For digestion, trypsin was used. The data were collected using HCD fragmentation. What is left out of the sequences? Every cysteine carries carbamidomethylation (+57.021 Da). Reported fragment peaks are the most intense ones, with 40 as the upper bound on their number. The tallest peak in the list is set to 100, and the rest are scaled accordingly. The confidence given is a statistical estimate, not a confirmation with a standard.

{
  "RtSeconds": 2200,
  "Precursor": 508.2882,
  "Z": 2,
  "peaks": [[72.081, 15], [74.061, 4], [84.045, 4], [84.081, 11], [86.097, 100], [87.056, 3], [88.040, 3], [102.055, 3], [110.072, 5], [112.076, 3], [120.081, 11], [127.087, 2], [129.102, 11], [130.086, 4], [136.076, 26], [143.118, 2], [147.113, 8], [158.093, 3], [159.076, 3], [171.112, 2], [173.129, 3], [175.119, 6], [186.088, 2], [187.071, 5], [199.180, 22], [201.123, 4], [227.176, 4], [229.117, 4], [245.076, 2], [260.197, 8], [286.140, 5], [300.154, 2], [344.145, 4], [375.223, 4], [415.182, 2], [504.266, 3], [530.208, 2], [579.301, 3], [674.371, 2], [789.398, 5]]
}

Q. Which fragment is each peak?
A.
mz,ion
147.113,y1
260.197,y2
375.223,y3
504.266,y4
674.371,y6
789.398,y7
227.176,b2
129.102,y1-H2O
130.086,y1-NH3
199.180,a2
143.118,internal AV-CO
159.076,internal DA-CO
171.112,internal AV
187.071,internal DA
201.123,internal LD-CO
229.117,internal LD
245.076,internal ED
286.140,internal DAV
300.154,internal LDA
344.145,internal VED
415.182,internal DAVE
72.081,imm V
84.045,imm E-H2O
84.081,imm K-NH3
86.097,imm L/I
88.040,imm D
102.055,imm E

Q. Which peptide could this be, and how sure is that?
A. LLDAVEDLK - very strong, 99%

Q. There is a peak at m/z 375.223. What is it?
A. You are looking at y3 at m/z 375.223, which corresponds to the last 3 residues (DLK), charge 1+.